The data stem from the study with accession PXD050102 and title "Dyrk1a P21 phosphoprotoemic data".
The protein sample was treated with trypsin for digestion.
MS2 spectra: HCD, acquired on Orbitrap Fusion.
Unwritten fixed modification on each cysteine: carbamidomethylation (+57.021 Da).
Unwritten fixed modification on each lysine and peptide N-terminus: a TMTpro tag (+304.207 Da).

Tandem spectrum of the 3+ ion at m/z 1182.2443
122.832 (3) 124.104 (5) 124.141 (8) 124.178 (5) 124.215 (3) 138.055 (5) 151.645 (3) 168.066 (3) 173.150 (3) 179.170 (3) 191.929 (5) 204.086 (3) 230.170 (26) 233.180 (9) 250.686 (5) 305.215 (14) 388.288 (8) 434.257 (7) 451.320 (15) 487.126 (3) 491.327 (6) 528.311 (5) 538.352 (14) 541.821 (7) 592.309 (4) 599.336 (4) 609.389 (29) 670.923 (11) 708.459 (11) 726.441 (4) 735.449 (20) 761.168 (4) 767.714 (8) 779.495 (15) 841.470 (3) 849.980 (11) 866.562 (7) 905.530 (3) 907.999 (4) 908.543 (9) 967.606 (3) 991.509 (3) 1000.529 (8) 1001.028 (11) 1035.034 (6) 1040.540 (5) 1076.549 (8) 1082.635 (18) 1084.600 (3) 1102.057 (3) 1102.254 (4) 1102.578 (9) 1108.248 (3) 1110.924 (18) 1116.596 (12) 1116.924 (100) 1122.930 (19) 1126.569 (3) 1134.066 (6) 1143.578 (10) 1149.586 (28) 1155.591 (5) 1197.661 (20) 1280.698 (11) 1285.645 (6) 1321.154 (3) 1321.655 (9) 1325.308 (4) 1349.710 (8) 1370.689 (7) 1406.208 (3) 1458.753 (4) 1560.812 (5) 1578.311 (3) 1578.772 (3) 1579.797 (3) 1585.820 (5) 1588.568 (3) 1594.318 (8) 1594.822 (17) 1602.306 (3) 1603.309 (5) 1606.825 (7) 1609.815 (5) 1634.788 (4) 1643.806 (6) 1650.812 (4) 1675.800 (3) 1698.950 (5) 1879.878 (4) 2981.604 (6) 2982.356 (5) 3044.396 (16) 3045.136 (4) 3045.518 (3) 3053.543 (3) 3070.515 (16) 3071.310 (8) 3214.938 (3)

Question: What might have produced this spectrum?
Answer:
  EKTDDT[Phospho]S[Phospho]GEDNDEKEAVASK (high, 99%)

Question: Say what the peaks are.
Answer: y1 +K at 451.320; y2 +S at 538.352; y3 +A at 609.389; y4 +V at 708.459; y5 +A at 779.495; y6 +E at 908.543; y7++ +K at 670.923; y8++ +E at 735.449; y10 +ND at 1698.950; y10++ at 849.980; y13++ +GED at 1000.529; b1 +E at 434.257; b2 +K at 866.562; b3 +T at 967.606; b4 +D at 1082.635; b4++ at 541.821; b5 +D at 1197.661; b5++ at 599.336; y8-H2O++ at 726.441; y10-NH3++ at 841.470; y14-H3PO4++ at 1035.034; b6-H3PO4 at 1280.698; p-H3PO4+++ at 1149.586; intact tag at 305.215; y13++ M+1 at 1001.028

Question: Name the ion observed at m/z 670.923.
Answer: mz=670.923; ion=y7++; description=the last 7 residues (KEAVASK), charge 2+

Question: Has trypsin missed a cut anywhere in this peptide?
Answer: Cleavage was missed after K2 and K14, for a total of 2.

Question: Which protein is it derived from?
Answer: Nuclear receptor corepressor 2 (Ncor2, Q9WU42), residues 544 to 563.